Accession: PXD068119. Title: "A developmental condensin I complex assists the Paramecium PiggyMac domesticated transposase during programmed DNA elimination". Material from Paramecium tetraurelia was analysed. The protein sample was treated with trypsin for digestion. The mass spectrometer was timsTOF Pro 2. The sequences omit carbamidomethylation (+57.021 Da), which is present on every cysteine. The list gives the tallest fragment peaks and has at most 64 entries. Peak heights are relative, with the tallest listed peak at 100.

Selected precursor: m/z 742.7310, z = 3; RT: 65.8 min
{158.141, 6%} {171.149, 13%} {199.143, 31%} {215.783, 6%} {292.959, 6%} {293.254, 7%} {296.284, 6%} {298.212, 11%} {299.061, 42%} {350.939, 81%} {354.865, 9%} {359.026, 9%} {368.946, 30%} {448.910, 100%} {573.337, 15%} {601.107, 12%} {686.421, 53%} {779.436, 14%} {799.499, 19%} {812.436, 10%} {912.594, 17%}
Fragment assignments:
m/z 573.337: y(5)
m/z 686.421: y(6)
m/z 799.499: y(7)
m/z 912.594: y(8)
m/z 199.143: b(2)
m/z 298.212: b(3)
m/z 171.149: a(2)
Possible sequences:
#1 VVVVGNPCNTNCLILANQIK (confidence 90%)
PTMs: only the fixed ones
Matched intensity: 32%
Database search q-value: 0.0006
Neutral mass: 2225.171 Da